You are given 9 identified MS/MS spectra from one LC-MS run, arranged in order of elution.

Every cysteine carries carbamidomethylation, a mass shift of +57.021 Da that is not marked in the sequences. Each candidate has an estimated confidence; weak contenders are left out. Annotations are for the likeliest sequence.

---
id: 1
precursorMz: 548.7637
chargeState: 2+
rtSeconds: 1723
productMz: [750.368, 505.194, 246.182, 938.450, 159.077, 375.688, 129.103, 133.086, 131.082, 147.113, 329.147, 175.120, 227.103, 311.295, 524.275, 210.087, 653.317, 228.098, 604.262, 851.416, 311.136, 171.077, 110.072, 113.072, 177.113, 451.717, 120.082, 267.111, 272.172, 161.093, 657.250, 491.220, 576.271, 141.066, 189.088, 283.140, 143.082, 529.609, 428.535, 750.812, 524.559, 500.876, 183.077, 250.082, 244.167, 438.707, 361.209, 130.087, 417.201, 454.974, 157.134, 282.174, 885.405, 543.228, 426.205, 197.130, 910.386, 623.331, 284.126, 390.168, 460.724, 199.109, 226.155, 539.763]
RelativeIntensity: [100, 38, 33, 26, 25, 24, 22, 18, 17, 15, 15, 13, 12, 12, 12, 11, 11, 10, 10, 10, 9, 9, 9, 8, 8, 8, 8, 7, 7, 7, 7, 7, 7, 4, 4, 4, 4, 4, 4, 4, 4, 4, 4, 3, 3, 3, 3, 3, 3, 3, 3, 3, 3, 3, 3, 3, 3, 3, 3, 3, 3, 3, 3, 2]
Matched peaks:
147.113 → y1 +K
246.182 → y2 +V
361.209 → y3 +N[+0.9840]
524.275 → y4 +Y
653.317 → y5 +E
750.368 → y6 +P
375.688 → y6++
851.416 → y7 +T
938.450 → y8 +S
159.077 → b2 +GT
129.103 → y1-H2O
130.087 → y1-NH3
460.724 → y8-H2O++
141.066 → b2-H2O
228.098 → b3-H2O
329.147 → b4-H2O
131.082 → a2
539.763 → prec-H2O++
161.093 → int TS-CO
171.077 → int TS-H2O
189.088 → int TS
199.109 → int TP
227.103 → int PE
390.168 → int PEY
505.194 → int PEYN[+0.9840]
604.262 → int PEYN[+0.9840]V
Interpretation: GTSTPEYN[+0.9840]VK (prob. 99%)
Calculated monoisotopic mass: 1095.5084 Da | Source protein: Calpain-5 (CAPN5, O15484) | Neutral mass: 1095.513 Da

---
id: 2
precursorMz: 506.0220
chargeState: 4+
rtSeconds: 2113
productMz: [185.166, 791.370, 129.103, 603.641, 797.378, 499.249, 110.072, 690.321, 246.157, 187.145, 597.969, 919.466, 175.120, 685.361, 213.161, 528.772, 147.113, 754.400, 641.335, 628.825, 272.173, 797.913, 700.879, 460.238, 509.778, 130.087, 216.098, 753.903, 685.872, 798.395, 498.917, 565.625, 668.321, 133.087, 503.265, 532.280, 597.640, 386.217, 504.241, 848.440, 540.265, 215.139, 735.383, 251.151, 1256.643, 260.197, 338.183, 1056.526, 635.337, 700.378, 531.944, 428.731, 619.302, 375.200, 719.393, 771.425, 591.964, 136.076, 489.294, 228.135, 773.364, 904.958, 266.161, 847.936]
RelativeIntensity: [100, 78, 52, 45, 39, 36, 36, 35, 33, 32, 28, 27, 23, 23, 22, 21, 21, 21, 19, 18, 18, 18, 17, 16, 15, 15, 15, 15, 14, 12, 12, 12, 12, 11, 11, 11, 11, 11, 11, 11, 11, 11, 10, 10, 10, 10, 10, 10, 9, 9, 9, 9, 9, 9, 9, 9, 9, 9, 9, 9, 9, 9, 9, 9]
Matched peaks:
175.120 → y1 +R
246.157 → y2 +A
375.200 → y3 +E
504.241 → y4 +E
690.321 → y5 +W
791.370 → y6 +T
919.466 → y7 +K
460.238 → y7++
1056.526 → y8 +H
528.772 → y8++
1256.643 → y10 +SI
628.825 → y10++
685.361 → y11++ +L
753.903 → y12++ +H
531.944 → y13+++ +S
847.936 → y14++ +T
565.625 → y14+++
904.958 → y15++ +N
603.641 → y15+++
641.335 → y16+++ +I
213.161 → b2 +VI
773.364 → y6-H2O
185.166 → a2
216.098 → int NT
228.135 → int IN
251.151 → int HL
266.161 → int HK
338.183 → int SHL
110.072 → imm. H
532.280 → y13+++ 13C
754.400 → y12++ 13C
848.440 → y14++ 13C
Interpretation: VINTSHLSIHKTWEEAR (prob. 99%)
Calculated monoisotopic mass: 2020.0490 Da | Source protein: Calpain-5 (CAPN5, O15484) | Neutral mass: 2020.059 Da

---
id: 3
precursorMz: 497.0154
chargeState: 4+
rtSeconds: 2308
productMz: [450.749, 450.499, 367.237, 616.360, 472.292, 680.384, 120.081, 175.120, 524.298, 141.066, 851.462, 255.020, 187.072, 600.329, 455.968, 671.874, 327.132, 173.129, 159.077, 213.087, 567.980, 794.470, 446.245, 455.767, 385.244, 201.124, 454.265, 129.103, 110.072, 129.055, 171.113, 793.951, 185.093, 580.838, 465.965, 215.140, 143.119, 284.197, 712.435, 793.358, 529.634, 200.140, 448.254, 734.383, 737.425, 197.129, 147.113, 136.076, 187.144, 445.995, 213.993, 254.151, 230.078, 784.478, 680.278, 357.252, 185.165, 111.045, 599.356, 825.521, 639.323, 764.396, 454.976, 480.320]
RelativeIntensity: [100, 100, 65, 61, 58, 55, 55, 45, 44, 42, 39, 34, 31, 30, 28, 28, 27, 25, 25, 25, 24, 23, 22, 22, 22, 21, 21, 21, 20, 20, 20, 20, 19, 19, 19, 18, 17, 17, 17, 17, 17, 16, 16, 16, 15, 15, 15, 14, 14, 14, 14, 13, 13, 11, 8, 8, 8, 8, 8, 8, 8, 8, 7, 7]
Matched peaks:
175.120 → y1 +R
446.245 → y3 +RD
455.767 → y7++
524.298 → y8++ +H
580.838 → y9++ +L
616.360 → y10++ +A
680.384 → y11++ +Q
793.951 → y13++ +NL
529.634 → y13+++
851.462 → y14++ +D
567.980 → y14+++
600.329 → y15+++ +P
450.499 → y15++++
187.072 → b2 +AD
671.874 → y11-NH3++
159.077 → a2
327.132 → int PDN
110.072 → imm. H
450.749 → y15++++ 13C
Interpretation: ADPDNLQALHTLHLRDR (prob. 99%)
Calculated monoisotopic mass: 1984.0239 Da | Source protein: Calpain-5 (CAPN5, O15484) | Neutral mass: 1984.032 Da

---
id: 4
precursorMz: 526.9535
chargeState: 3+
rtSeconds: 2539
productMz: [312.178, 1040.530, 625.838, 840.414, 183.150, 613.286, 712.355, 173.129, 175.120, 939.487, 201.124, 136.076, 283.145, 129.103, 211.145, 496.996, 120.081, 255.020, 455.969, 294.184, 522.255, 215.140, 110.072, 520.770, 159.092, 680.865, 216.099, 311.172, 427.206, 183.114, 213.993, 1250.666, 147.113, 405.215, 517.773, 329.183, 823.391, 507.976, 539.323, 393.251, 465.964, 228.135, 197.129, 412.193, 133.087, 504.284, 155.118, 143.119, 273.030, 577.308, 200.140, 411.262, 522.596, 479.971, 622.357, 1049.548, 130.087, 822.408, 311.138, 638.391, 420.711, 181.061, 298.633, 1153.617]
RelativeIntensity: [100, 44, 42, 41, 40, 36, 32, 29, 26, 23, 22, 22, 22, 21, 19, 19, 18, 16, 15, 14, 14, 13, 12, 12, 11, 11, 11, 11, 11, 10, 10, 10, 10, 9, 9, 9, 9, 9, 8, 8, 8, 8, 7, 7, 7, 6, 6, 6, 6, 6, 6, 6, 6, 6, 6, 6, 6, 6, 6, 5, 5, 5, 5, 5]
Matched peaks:
175.120 → y1 +R
312.178 → y2 +H
427.206 → y3 +N[+0.9840]
613.286 → y4 +W
712.355 → y5 +V
840.414 → y6 +Q
420.711 → y6++
939.487 → y7 +V
1040.530 → y8 +T
520.770 → y8++
1153.617 → y9 +I
577.308 → y9++
1250.666 → y10 +P
625.838 → y10++
201.124 → b2 +LS
329.183 → b3 +Q
539.323 → b5 +PI
298.633 → y4-NH3++
823.391 → y6-NH3
412.193 → y6-NH3++
680.865 → y11-H2O++
183.114 → b2-H2O
311.172 → b3-H2O
622.357 → b6-H2O
173.129 → a2
183.150 → int PI-CO
197.129 → int IT-H2O
200.140 → int VQ-CO
211.145 → int PI
215.140 → int IT
216.099 → int SQ
228.135 → int VQ
411.262 → int PITV
638.391 → int PITVQV
110.072 → imm. H
159.092 → imm. W
Interpretation: LSQPITVQVWN[+0.9840]HR (prob. 99%)
Calculated monoisotopic mass: 1577.8314 Da | Source protein: Calpain-5 (CAPN5, O15484) | Neutral mass: 1577.839 Da

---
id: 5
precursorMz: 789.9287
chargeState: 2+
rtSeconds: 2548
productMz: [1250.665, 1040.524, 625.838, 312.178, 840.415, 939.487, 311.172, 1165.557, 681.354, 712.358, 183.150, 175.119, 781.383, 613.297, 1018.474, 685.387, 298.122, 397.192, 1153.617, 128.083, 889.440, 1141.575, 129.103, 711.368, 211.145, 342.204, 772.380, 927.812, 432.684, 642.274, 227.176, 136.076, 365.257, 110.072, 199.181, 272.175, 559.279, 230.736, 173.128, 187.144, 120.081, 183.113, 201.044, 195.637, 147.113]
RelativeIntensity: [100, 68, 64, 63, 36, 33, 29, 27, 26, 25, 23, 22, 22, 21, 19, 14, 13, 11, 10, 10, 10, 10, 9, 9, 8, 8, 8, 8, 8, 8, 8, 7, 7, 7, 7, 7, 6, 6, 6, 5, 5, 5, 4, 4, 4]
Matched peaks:
175.119 → y1 +R
312.178 → y2 +H
712.358 → y5 +VWN[+0.9840]
840.415 → y6 +Q
939.487 → y7 +V
1040.524 → y8 +T
1153.617 → y9 +I
1250.665 → y10 +P
625.838 → y10++
681.354 → y11-NH3++
183.113 → b2-H2O
311.172 → b3-H2O
173.128 → a2
183.150 → int PI-CO
211.145 → int PI
110.072 → imm. H
Interpretation: LSQPITVQVWN[+0.9840]HR (prob. 98%)
Calculated monoisotopic mass: 1577.8314 Da | Source protein: Calpain-5 (CAPN5, O15484) | Neutral mass: 1577.843 Da

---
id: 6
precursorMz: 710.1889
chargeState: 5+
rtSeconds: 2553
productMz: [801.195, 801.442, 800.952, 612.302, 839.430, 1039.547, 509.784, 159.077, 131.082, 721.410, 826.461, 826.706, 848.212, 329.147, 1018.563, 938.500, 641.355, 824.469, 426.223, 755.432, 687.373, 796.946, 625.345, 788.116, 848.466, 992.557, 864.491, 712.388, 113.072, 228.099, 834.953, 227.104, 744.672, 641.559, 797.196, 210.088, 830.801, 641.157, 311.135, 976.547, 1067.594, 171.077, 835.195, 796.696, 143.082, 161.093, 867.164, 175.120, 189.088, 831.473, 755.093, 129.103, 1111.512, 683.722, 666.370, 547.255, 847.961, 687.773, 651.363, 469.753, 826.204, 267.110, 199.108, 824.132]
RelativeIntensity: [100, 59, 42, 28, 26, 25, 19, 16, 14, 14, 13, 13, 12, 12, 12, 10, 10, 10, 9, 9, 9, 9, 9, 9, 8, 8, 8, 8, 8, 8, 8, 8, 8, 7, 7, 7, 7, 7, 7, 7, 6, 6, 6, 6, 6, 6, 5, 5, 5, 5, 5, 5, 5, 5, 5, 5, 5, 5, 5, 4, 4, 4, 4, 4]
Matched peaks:
175.120 → y1 +R
426.223 → y3 +NH
612.302 → y4 +W
839.430 → y6 +QV
938.500 → y7 +V
469.753 → y7++
1039.547 → y8 +T
625.345 → y10++ +PI
824.132 → y20+++
1067.594 → y26+++
159.077 → b2 +GT
228.099 → b3-H2O
329.147 → b4-H2O
131.082 → a2
824.469 → y20+++ 13C
Interpretation: GTSTPEYNVKGIFYRKKLSQPITVQVWNHR (prob. 90%)
Calculated monoisotopic mass: 3545.8896 Da | Source protein: Calpain-5 (CAPN5, O15484) | Neutral mass: 3545.908 Da

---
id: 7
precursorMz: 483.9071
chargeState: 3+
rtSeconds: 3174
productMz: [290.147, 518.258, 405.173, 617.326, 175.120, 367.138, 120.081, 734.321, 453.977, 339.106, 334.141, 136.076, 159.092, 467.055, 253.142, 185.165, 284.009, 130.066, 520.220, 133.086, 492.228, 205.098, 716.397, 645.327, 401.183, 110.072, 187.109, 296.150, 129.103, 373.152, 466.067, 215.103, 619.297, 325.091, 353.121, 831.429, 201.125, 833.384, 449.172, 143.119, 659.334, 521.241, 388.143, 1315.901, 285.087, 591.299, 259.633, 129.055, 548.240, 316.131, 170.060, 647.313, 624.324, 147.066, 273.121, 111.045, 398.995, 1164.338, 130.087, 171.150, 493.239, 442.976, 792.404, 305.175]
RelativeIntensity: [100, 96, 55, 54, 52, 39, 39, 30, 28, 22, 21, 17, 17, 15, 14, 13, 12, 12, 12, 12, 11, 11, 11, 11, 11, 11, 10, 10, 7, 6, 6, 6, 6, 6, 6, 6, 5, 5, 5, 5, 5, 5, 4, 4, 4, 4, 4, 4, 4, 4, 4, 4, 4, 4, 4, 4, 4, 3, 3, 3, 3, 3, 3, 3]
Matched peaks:
175.120 → y1 +R
290.147 → y2 +D
405.173 → y3 +D
518.258 → y4 +I
259.633 → y4++
617.326 → y5 +V
716.397 → y6 +V
831.429 → y7 +D
205.098 → b2 +FG
334.141 → b3 +E
520.220 → b4 +W
734.321 → b6 +VD
833.384 → b7 +V
273.121 → y2-NH3
388.143 → y3-NH3
316.131 → b3-H2O
492.228 → a4
187.109 → int VD-CO
215.103 → int VD
373.152 → int GEW
401.183 → int WVD
120.081 → imm. F
159.092 → imm. W
Interpretation: FGEWVDVVIDDR (prob. 99%)
Calculated monoisotopic mass: 1448.6936 Da | Source protein: Calpain-5 (CAPN5, O15484) | Neutral mass: 1448.699 Da

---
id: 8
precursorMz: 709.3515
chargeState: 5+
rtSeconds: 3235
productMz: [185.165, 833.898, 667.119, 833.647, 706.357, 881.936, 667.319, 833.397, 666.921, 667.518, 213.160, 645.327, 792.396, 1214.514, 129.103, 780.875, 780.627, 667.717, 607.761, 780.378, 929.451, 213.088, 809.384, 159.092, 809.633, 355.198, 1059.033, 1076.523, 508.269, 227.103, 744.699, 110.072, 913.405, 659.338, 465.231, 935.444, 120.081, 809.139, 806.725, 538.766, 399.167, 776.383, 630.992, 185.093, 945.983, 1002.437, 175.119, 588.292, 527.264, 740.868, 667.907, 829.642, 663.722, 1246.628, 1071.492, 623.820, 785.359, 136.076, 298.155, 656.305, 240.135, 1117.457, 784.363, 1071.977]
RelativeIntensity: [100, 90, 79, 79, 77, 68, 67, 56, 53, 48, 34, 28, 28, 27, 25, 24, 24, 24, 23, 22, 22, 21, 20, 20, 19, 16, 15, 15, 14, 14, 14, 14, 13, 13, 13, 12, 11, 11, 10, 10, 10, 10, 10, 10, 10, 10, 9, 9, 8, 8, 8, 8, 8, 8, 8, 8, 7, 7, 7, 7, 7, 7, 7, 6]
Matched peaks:
175.119 → y1 +R
508.269 → y3 +FW
645.327 → y4 +H
792.396 → y5 +F
929.451 → y6 +H
465.231 → y6++
1076.523 → y7 +F
538.766 → y7++
1246.628 → y9 +GI
623.820 → y9++
659.338 → y10++ +A
740.868 → y11++ +Y
776.383 → y12++ +A
881.936 → y14++ +PN
588.292 → y14+++
945.983 → y15++ +K
630.992 → y15+++
1059.033 → y17++ +PE
706.357 → y17+++
744.699 → y18+++ +D
806.725 → y19+++ +W
935.444 → y22+++ +EQE
666.921 → y26^5
213.160 → b2 +VI
185.165 → a2
185.093 → int PD-CO
213.088 → int PD
227.103 → int PE
355.198 → int PEK
399.167 → int PDW
527.264 → int PDWK
656.305 → int PDWKE
784.363 → int PDWKEQ
110.072 → imm. H
120.081 → imm. F
136.076 → imm. Y
159.092 → imm. W
667.119 → y26^5 13C
667.319 → y26^5 13C2
667.518 → y26^5 13C3
Interpretation: VIPDWKEQEWDPEKPNAYAGIFHFHFWR (prob. 99%)
Calculated monoisotopic mass: 3541.6996 Da | Source protein: Calpain-5 (CAPN5, O15484) | Neutral mass: 3541.721 Da

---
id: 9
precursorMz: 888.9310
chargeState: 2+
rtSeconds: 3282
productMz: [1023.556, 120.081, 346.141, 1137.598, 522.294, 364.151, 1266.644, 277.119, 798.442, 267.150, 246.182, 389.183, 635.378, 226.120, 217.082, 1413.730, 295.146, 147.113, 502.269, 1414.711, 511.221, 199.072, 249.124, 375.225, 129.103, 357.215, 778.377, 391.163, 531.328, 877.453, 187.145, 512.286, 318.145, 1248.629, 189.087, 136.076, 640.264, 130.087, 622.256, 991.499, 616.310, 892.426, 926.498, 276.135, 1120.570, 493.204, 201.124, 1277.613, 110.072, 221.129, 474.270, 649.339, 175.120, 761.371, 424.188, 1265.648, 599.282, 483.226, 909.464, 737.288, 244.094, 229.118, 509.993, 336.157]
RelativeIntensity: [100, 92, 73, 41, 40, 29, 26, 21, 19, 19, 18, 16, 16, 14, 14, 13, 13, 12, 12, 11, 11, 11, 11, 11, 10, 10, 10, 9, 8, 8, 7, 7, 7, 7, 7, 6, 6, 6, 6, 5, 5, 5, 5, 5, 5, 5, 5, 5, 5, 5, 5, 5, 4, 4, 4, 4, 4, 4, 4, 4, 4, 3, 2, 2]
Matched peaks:
147.113 → y1 +K
246.182 → y2 +V
375.225 → y3 +E
522.294 → y4 +F
635.378 → y5 +I
798.442 → y6 +Y
926.498 → y7 +Q
1023.556 → y8 +P
512.286 → y8++
1137.598 → y9 +N
1266.644 → y10 +Q[+0.9840]
217.082 → b2 +DT
364.151 → b3 +F
511.221 → b4 +F
640.264 → b5 +Q[+0.9840]
129.103 → y1-H2O
130.087 → y1-NH3
357.215 → y3-H2O
1120.570 → y9-NH3
1248.629 → y10-H2O
199.072 → b2-H2O
346.141 → b3-H2O
622.256 → b5-H2O
737.288 → b6-NH3
189.087 → a2
336.157 → a3
483.226 → a4
201.124 → int EV-CO
221.129 → int TF-CO
226.120 → int PQ
229.118 → int EV
244.094 → int Q[+0.9840]N
249.124 → int TF
267.150 → int FF-CO
277.119 → int FQ[+0.9840]
295.146 → int FF
389.183 → int PQY
391.163 → int FQ[+0.9840]N
424.188 → int FFQ[+0.9840]
502.269 → int PQYI
649.339 → int PQYIF
778.377 → int PQYIFE
120.081 → imm. F
136.076 → imm. Y
Interpretation: DTFFQ[+0.9840]NPQYIFEVK (prob. 99%)
Calculated monoisotopic mass: 1775.8407 Da | Source protein: Calpain-5 (CAPN5, O15484) | Neutral mass: 1775.847 Da

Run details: The sample was taken from Homo sapiens. The enzyme used for digestion was trypsin. Fragmented by HCD.